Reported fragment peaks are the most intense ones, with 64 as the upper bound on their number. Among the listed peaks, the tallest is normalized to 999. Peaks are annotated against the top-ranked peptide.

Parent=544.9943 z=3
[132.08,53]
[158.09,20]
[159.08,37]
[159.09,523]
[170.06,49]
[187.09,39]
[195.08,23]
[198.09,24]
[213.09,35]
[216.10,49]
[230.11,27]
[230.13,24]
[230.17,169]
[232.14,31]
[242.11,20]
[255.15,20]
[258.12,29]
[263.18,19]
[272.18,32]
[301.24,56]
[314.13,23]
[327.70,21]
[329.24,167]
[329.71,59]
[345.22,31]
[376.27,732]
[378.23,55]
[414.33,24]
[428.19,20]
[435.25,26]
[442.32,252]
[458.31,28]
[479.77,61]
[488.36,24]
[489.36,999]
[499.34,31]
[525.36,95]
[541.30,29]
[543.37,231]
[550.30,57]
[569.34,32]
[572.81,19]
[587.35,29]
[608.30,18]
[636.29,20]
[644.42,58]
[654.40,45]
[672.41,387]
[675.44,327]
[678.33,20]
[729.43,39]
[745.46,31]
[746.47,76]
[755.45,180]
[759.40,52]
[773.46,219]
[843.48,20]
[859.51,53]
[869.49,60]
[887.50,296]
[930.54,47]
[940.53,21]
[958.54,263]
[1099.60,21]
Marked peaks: 376.27 = y1 +K[+229.1629], 489.36 = y2 +L, 675.44 = y3 +W, 746.47 = y4 +A, 329.24 = b1 +[+229.1629]-V, 442.32 = b2 +I, 543.37 = b3 +T, 672.41 = b4 +E, 773.46 = b5 +T, 887.50 = b6 +N, 958.54 = b7 +A, 329.71 = y3-17^2+, 525.36 = b3-18, 654.40 = b4-18, 755.45 = b5-18, 869.49 = b6-18, 940.53 = b7-18, 301.24 = a1, 414.33 = a2, 644.42 = a4, 745.46 = a5, 859.51 = a6, 930.54 = a7, 198.09 = int(TN-18), 216.10 = int(TN), 230.13 = int(AW-28), 258.12 = int(AW), 159.09 = imm(W), 230.17 = whole tag
Proposed sequence: [+229.1629]-VITETNAWLK[+229.1629]
Certainty: 0.99
Other contenders: none
Modifications: a TMT 6/10/11-plex tag on the N-terminus and a TMT 6/10/11-plex tag on K10; Explained intensity: 84%; Cleavages seen: 9 of 9; Order not fixed by the main ion series: none

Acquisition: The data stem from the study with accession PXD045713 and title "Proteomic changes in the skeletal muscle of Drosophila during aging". Organism of origin: Drosophila melanogaster. The sample: run type: fraction series; strain: w1118; material: thorax (skeletal muscle), male; mixed conditions: age 1 week and 8 weeks; fraction: 3. The sample was digested using trypsin. Setup: Orbitrap Fusion, HCD.